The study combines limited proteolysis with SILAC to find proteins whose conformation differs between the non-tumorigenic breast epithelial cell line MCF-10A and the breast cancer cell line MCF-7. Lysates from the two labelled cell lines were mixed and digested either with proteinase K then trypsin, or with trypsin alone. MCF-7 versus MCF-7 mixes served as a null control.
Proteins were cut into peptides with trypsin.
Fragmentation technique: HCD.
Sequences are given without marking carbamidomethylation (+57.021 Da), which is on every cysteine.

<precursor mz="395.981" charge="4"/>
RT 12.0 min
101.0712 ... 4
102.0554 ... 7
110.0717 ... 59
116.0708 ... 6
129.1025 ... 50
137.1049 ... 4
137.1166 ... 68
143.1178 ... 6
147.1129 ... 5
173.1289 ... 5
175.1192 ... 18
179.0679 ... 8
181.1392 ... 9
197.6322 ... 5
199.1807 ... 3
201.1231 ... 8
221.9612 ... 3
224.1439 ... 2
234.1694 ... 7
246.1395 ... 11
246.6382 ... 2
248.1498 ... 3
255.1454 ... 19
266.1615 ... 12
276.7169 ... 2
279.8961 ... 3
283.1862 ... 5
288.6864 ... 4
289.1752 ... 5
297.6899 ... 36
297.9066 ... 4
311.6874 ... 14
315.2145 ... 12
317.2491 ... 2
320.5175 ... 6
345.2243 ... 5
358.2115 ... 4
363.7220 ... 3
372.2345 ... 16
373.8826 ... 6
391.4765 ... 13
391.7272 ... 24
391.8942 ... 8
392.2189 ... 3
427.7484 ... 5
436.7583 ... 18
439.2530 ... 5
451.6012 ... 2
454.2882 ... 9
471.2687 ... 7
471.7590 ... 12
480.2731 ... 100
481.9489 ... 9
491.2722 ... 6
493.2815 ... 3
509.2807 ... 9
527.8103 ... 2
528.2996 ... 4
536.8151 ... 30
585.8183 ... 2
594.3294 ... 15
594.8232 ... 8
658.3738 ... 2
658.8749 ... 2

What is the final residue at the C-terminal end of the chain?
Arginine (R)

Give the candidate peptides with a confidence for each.
* HKKDISQ[Deamidated]NKRAVR [probable]
* HKKDISQN[Deamidated]KRAVR [outside chance]
The fragments leave the site open.

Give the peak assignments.
480.2731 is y8²⁺, 110.0717 is imm. H, 536.8151 is y9²⁺, 391.7272 is precursor-NH3⁴⁺, 255.1454 is b4²⁺, 436.7583 is y7²⁺, 175.1192 is y1, 372.2345 is y6²⁺, 594.3294 is y10²⁺, 311.6874 is b5²⁺, 391.4765 is precursor-H2O⁴⁺, 471.7590 is y8-NH3²⁺, 266.1615 is b2, 315.2145 is y5²⁺, 246.1395 is b4-H2O²⁺, 481.9489 is y12³⁺, 509.2807 is b4, 201.1231 is internal IS, 471.2687 is y8-H2O²⁺, 491.2722 is b4-H2O, 320.5175 is y8³⁺, 197.6322 is b3²⁺, 345.2243 is y3, 173.1289 is internal IS-CO, 439.2530 is y11³⁺, 358.2115 is y9³⁺, 528.2996 is y9-NH3²⁺, 248.1498 is b2-H2O, 363.7220 is y6-NH3²⁺, 527.8103 is y9-H2O²⁺, 585.8183 is y10-NH3²⁺, 658.8749 is y11²⁺ 13C, 658.3738 is y11²⁺

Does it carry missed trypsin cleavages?
4, C-terminal to K2, K3, K9 and R10.

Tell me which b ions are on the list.
b2, b3, b4 and b5.